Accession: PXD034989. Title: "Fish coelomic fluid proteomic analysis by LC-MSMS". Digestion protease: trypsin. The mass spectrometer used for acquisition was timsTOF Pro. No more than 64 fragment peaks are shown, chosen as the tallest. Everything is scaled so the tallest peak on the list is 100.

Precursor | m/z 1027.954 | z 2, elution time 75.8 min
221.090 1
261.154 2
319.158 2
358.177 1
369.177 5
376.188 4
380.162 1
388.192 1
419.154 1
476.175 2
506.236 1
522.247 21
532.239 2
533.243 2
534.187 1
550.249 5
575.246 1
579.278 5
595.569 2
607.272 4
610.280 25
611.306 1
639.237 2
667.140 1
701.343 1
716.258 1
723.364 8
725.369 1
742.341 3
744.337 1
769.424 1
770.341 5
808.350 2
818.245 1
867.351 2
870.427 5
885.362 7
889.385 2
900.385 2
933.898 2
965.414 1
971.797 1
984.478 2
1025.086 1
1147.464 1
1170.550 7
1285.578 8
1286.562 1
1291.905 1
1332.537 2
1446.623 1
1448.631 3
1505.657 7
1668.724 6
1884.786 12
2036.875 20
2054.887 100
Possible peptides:
1. GISEYGYDGENFLSFDNK (prob. 99%)
Modified residues: none | Explained intensity: 74%
Peak assignments:
221.090 1 n/a
261.154 2 y2
319.158 2 n/a
358.177 1 y3-H2O
369.177 5 b4-H2O
376.188 4 y3
380.162 1 n/a
388.192 1 n/a
419.154 1 n/a
476.175 2 n/a
506.236 1 n/a
522.247 21 n/a
532.239 2 b5-H2O
533.243 2 n/a
534.187 1 n/a
550.249 5 b5
575.246 1 n/a
579.278 5 a6
595.569 2 n/a
607.272 4 b6
610.280 25 y5
611.306 1 n/a
639.237 2 n/a
667.140 1 n/a
701.343 1 n/a
716.258 1 n/a
723.364 8 y6
725.369 1 n/a
742.341 3 a7
744.337 1 y13-H2O++
769.424 1 n/a
770.341 5 b7
808.350 2 n/a
818.245 1 n/a
867.351 2 b8-H2O
870.427 5 y7
885.362 7 b8
889.385 2 n/a
900.385 2 n/a
933.898 2 y16-H2O++
965.414 1 n/a
971.797 1 n/a
984.478 2 y8
1025.086 1 n/a
1147.464 1 n/a
1170.550 7 y10
1285.578 8 y11
1286.562 1 n/a
1291.905 1 n/a
1332.537 2 b12
1446.623 1 n/a
1448.631 3 y12
1505.657 7 y13
1668.724 6 y14
1884.786 12 y16
2036.875 20 n/a
2054.887 100 precursor